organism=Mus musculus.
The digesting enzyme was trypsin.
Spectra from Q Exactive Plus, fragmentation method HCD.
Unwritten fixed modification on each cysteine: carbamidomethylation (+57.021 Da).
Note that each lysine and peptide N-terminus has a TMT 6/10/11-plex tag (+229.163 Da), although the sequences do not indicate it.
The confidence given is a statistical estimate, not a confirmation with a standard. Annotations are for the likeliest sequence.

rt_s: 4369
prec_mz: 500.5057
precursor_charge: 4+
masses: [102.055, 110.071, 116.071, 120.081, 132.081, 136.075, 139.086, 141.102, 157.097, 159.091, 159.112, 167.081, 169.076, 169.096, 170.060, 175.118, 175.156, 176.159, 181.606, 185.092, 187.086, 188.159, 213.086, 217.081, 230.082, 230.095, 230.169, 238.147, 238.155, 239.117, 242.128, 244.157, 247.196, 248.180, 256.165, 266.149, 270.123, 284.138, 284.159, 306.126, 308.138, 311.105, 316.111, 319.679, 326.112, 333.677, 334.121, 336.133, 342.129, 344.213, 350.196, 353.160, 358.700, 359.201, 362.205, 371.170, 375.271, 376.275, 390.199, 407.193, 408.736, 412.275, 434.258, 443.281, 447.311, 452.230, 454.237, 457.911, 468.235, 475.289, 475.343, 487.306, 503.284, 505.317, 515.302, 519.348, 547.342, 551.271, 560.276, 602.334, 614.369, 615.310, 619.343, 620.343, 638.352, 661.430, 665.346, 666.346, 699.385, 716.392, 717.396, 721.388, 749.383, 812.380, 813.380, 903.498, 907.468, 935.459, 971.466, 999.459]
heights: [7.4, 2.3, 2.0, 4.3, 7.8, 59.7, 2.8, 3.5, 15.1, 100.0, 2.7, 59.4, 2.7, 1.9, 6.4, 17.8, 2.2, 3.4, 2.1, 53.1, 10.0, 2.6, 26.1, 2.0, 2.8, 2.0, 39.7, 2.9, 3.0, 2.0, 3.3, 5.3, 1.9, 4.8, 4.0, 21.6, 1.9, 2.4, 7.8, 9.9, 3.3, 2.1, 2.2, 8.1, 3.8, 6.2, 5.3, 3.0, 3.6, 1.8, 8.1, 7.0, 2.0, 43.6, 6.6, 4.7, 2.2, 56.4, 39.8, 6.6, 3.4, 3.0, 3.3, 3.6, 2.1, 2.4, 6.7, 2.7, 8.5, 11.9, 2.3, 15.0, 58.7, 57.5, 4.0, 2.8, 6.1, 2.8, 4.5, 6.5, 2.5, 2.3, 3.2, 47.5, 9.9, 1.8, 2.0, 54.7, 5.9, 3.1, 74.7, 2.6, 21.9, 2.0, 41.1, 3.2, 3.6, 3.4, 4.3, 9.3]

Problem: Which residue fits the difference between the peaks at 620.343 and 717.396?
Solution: The gap comes to 97.053. The residue that fits is proline (P), residue mass 97.053.

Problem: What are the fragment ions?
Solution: 376.275 = y1 +K, 505.317 = y2 +E, 620.343 = y3 +D, 717.396 = y4 +P, 359.201 = y4++, 408.736 = y5++ +V, 903.498 = y6 +S, 390.199 = b1 +C, 503.284 = b2 +L, 666.346 = b3 +Y, 813.380 = b4 +M(+15.99), 999.459 = b5 +W, 487.306 = y2-H2O, 244.157 = y2-H2O++, 602.334 = y3-H2O, 699.385 = y4-H2O, 350.196 = y4-H2O++, 749.383 = b4-CH4SO, 935.459 = b5-CH4SO, 362.205 = a1, 475.289 = a2, 638.352 = a3, 971.466 = a5, 157.097 = internal-PS-CO, 167.081 = internal-PS-H2O, 185.092 = internal-PS, 213.086 = internal-PD, 266.149 = internal-PSV-H2O, 284.138 = internal-WP, 284.159 = internal-PSV, 306.126 = internal-M(+15.99)W-CO, 311.105 = internal-YM(+15.99), 334.121 = internal-M(+15.99)W, 342.129 = internal-PDE, 353.160 = internal-WPS-H2O, 371.170 = internal-WPS, 102.055 = imm. E, 136.075 = imm. Y, 159.091 = imm. W, 230.169 = whole tag

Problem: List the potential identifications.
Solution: CLYM(+15.99)WPSVPDEK
Est. probability: 0.99

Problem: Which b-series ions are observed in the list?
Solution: b1, b2, b3, b4 and b5.

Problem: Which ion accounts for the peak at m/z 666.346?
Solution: The annotation at m/z 666.346 is b3, which stands for the first 3 residues (CLY), charge 1+.

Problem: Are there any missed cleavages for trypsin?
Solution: No.